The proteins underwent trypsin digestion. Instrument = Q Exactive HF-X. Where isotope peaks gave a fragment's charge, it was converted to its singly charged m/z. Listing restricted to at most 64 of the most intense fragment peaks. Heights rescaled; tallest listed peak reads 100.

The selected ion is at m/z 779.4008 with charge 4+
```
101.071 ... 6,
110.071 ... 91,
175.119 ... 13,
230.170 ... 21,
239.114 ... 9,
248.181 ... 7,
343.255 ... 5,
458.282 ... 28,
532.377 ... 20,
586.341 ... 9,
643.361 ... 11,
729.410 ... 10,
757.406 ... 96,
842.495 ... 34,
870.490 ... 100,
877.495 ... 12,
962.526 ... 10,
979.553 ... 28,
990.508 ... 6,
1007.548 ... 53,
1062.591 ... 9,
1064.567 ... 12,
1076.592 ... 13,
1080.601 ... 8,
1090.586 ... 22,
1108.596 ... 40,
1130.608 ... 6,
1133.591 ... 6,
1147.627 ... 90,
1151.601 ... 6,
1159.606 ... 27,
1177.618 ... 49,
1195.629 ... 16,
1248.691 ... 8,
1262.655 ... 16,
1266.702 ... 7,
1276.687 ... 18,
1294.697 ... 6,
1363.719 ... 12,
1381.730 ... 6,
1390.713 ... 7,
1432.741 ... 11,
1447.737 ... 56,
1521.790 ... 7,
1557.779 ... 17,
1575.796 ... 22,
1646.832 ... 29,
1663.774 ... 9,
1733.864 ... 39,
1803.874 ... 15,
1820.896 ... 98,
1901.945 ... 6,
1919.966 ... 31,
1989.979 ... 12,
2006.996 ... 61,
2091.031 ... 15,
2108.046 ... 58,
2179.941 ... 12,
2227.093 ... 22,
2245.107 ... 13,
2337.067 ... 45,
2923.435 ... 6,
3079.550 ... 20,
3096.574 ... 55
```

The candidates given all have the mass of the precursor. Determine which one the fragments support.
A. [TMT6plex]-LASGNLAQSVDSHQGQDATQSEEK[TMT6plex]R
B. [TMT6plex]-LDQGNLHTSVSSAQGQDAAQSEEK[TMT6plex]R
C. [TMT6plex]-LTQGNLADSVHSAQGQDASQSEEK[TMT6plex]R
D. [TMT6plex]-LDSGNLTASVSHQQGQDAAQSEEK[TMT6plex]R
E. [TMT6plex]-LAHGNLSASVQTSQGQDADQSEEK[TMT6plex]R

Answer: B
Looking at matched b and y ions, we get 5 for A, 27 for B, 4 for C, 11 for D and 5 for E.

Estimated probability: 0.99
Annotation: b6 = 870.490, y15 = 1820.896, b5 = 757.406, imm. H = 110.071, y8 = 1147.627, y17 = 2006.996, y18 = 2108.046, y11 = 1447.737, b7 = 1007.548, b9-H2O = 1177.618, b8 = 1108.596, y14 = 1733.864, a6 = 842.495, y16 = 1919.966, y13 = 1646.832, a7 = 979.553, b2 = 458.282, y19-H2O = 2227.093, y12 = 1575.796, b8-H2O = 1090.586, whole tag = 230.170, y2 = 532.377, b10-H2O = 1276.687, y12-H2O = 1557.779, y9 = 1262.655, b9 = 1195.629, y18-NH3 = 2091.031, y15-NH3 = 1803.874, y1 = 175.119, y7 = 1076.592, y19 = 2245.107, b11-H2O = 1363.719, y5 = 877.495, y17-NH3 = 1989.979, b4 = 643.361, a5 = 729.410, HT internal = 239.114, b3 = 586.341, a8 = 1080.601, a10 = 1266.702, b13-H2O = 1521.790, y10 = 1390.713, b10 = 1294.697, y8-NH3 = 1130.608, b24-NH3 = 2923.435, b11 = 1381.730, y16-H2O = 1901.945, imm. Q = 101.071, b1 = 343.255